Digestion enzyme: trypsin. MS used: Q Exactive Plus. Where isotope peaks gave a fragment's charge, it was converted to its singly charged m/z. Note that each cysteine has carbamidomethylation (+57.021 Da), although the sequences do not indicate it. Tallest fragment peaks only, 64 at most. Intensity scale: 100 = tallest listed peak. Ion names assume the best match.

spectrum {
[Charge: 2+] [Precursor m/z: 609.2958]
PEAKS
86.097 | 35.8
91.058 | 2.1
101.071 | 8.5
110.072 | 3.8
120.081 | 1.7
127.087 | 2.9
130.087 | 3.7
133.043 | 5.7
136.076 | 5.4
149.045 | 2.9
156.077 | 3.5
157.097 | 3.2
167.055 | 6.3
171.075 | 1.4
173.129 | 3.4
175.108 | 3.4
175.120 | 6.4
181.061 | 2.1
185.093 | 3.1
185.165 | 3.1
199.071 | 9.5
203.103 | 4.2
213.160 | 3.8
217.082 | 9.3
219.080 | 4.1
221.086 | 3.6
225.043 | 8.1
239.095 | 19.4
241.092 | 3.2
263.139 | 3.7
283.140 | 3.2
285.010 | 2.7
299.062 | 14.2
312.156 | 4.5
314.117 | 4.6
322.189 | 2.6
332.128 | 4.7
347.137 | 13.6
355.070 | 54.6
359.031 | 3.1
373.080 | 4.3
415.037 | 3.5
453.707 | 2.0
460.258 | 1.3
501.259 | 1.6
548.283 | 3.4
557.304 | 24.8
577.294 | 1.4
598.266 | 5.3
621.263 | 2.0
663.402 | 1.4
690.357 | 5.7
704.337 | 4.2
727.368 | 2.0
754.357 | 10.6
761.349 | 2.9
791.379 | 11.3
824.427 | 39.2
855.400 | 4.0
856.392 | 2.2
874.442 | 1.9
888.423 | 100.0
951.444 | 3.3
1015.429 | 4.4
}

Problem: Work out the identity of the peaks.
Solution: 86.097 imm. L/I, 175.120 y1, 199.071 b2-H2O, 217.082 b2, 312.156 b3-H2O, 314.117 int(PSM[Oxidation]-H2O), 332.128 int(PSM[Oxidation]), 460.258 y4, 501.259 y9(2+), 557.304 y5, 577.294 precursor-CH4SO(2+), 704.337 y6, 791.379 y7, 824.427 y8-CH4SO, 888.423 y8

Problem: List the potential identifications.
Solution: ESIPSM[Oxidation]PGVER, probability 99%

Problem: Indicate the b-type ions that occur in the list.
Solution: b2.